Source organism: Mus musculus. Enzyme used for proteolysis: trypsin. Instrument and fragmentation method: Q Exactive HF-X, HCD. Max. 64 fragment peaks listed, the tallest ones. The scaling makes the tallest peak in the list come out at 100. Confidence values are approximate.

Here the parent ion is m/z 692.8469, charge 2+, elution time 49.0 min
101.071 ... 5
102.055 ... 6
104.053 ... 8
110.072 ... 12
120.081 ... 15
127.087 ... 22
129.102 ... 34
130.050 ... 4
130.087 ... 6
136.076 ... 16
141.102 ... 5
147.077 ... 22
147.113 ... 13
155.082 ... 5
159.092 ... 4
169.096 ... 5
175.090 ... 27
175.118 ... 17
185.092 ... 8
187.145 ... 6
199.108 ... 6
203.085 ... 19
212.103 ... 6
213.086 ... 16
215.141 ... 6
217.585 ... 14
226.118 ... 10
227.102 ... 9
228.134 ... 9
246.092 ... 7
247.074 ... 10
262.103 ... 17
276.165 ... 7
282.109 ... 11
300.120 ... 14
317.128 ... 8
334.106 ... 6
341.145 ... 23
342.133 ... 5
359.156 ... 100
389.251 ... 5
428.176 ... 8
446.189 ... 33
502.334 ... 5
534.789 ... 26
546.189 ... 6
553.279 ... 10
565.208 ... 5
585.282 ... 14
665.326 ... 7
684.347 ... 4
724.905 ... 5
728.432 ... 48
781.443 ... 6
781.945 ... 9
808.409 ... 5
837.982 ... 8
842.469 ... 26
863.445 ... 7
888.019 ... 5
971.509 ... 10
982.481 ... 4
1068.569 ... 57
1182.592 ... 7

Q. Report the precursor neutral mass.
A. It comes to 1383.679 Da, via (m/z − 1.00728) × 2.

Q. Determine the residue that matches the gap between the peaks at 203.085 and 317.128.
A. They sit 114.043 apart, and that matches asparagine (N) (residue mass 114.043).

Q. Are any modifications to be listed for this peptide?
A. No, there is none to report.

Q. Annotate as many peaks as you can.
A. 102.055 is immonium E, 104.053 is immonium M, 175.090 is a(2), 175.118 is y(1), 203.085 is b(2), 276.165 is y(2), 317.128 is b(3), 341.145 is internal NPE, 389.251 is y(3), 502.334 is y(4), 534.789 is y(9)²⁺, 728.432 is y(6), 842.469 is y(7), 971.509 is y(8), 1068.569 is y(9), 1182.592 is y(10)

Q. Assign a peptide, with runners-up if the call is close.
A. AMNPENPELITR
Confidence: 99%
Also possible: none in contention

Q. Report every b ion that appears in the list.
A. b2 and b3.

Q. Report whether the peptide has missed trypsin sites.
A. Missed cleavages: none.

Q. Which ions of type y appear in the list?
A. y1, y2, y3, y4, y6, y7, y8, y9 and y10.